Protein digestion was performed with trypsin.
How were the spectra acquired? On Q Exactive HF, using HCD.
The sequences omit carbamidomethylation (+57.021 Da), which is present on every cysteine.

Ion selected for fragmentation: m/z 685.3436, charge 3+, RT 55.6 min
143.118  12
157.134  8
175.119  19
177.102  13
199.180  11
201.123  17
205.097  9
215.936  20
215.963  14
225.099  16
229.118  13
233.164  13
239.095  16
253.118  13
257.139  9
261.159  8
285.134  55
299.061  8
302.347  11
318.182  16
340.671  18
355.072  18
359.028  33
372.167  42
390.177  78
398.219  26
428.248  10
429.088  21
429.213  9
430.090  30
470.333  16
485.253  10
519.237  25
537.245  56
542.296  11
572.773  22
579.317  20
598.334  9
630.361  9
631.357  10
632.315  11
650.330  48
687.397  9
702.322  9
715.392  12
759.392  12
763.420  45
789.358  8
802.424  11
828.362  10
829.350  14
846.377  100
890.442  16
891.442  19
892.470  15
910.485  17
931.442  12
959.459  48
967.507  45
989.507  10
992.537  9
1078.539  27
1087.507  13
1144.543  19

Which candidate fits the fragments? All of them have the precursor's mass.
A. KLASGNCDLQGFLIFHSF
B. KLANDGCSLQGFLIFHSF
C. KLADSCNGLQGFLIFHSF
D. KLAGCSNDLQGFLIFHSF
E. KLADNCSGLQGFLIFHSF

E, peptide KLADNCSGLQGFLIFHSF. A count of matched b and y ions gives 13 for A, 14 for B, 15 for C, 13 for D and 17 for E.

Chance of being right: 0.99
Labelled peaks:
m/z 253.118: y2
m/z 390.177: y3
m/z 537.245: y4
m/z 650.330: y5
m/z 763.420: y6
m/z 910.485: y7
m/z 967.507: y8
m/z 428.248: b4
m/z 542.296: b5
m/z 702.322: b6
m/z 789.358: b7
m/z 846.377: b8
m/z 959.459: b9
m/z 1087.507: b10
m/z 1144.543: b11
m/z 572.773: b11++
m/z 759.392: b14++
m/z 372.167: y3-H2O
m/z 519.237: y4-H2O
m/z 632.315: y5-H2O
m/z 892.470: y7-H2O
m/z 1078.539: y9-NH3
m/z 828.362: b8-H2O
m/z 829.350: b8-NH3
m/z 177.102: internal-GF-CO
m/z 205.097: internal-GF
m/z 225.099: internal-HS
m/z 233.164: internal-FL-CO
m/z 257.139: internal-FH-CO
m/z 261.159: internal-FL
m/z 285.134: internal-FH
m/z 318.182: internal-GFL
m/z 398.219: internal-IFH
m/z 485.253: internal-IFHS